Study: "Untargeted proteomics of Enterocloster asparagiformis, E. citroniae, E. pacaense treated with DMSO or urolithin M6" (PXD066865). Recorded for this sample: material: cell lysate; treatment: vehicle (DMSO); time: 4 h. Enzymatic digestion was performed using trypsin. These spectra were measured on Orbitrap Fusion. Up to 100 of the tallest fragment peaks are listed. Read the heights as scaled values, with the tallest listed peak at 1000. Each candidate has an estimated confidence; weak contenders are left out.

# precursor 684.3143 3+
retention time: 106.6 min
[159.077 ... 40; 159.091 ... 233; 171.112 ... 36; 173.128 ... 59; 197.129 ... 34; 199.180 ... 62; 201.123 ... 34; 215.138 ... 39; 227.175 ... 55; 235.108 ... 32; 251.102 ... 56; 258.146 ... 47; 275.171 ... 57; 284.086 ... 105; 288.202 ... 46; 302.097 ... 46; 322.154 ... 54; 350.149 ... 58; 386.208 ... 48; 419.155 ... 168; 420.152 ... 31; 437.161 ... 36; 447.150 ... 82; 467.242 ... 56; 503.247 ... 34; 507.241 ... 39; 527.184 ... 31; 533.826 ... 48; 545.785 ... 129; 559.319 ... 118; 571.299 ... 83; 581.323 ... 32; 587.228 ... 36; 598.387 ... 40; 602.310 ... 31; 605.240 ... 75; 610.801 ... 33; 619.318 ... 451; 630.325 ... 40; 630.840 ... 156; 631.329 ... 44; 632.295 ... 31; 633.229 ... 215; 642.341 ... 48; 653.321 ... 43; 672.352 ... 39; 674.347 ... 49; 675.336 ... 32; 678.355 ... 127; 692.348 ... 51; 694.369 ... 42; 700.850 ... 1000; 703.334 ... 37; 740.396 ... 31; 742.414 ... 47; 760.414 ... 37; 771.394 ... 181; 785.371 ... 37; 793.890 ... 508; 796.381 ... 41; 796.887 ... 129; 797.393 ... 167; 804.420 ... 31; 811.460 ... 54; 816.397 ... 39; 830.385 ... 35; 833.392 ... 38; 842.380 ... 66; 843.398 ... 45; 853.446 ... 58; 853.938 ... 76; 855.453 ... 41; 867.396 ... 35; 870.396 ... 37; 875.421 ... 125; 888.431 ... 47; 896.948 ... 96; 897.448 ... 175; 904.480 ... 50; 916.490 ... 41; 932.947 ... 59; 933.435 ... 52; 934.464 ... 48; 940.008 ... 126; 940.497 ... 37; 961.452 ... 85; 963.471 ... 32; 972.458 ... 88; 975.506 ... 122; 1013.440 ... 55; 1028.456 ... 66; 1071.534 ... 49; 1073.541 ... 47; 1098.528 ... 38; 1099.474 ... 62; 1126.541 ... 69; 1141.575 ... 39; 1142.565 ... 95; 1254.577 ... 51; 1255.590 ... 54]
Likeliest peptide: EGDYWYFRYPDGNLQK, 0.99
Molecular formula: C96H127N23O28; Bonds covered: 11 of 15; Stretches of unproven order: G2-D3, G12-L14, Q15-K16
Marked peaks: 159.077: a2, 159.091: imm. W, 258.146: y2-17, 275.171: y2, 284.086: b3-18, 302.097: b3, 322.154: int. YW-28, 350.149: int. YW, 447.150: b4-18, 467.242: int. YFR, 545.785: y9^2+, 559.319: y5, 610.801: y10-17^2+, 619.318: y10^2+, 633.229: b5-18, 653.321: int. WYFR, 674.347: y6, 700.850: y11^2+, 771.394: y7, 785.371: y12-17^2+, 793.890: y12^2+, 875.421: y13^2+, 934.464: y8, 961.452: y15^2+, 1073.541: y9-17